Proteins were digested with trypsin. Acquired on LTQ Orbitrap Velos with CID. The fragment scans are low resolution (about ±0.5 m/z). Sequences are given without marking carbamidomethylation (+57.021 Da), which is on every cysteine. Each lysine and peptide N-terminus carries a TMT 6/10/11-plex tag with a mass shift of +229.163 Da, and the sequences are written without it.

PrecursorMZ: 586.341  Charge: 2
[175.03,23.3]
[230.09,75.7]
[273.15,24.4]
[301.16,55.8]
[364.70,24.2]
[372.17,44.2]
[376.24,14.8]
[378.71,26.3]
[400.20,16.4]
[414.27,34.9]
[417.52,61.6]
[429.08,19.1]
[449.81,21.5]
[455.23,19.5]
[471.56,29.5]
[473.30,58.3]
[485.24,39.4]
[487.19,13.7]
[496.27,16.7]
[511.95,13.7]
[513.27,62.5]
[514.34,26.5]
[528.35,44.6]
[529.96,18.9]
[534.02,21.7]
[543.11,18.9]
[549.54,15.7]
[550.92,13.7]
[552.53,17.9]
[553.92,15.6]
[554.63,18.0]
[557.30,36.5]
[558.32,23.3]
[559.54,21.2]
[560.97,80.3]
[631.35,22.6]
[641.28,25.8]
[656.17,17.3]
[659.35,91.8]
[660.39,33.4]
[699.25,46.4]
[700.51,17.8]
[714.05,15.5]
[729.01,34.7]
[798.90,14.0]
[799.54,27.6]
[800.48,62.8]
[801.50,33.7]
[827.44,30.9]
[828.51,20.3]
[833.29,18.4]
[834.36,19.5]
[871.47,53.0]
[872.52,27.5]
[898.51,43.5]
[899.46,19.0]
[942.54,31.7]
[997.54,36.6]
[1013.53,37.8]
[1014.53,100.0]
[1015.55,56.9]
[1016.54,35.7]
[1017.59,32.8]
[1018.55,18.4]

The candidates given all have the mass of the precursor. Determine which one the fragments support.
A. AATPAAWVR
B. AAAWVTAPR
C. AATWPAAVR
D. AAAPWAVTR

C, namely AATWPAAVR. Tally of matched b and y ions: 10 for A, 8 for B, 12 for C and 7 for D.

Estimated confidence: near certain, 99%
What each peak is:
| m/z | ion |
|---|---|
| 175.03 | y1+ |
| 273.15 | a1+ |
| 301.16 | b1+ |
| 372.17 | b2+ |
| 455.23 | b3-H2O+ |
| 473.30 | b3+ |
| 496.27 | y5-NH3+ |
| 513.27 | y5+ |
| 514.34 | y5+ 13C |
| 631.35 | a4+ |
| 641.28 | b4-H2O+ |
| 659.35 | b4+ |
| 660.39 | b4+ 13C |
| 699.25 | y6+ |
| 800.48 | y7+ |
| 801.50 | y7+ 13C |
| 827.44 | b6+ |
| 828.51 | b6+ 13C |
| 871.47 | y8+ |
| 872.52 | y8+ 13C |
| 898.51 | b7+ |
| 899.46 | b7+ 13C |
| 997.54 | b8+ |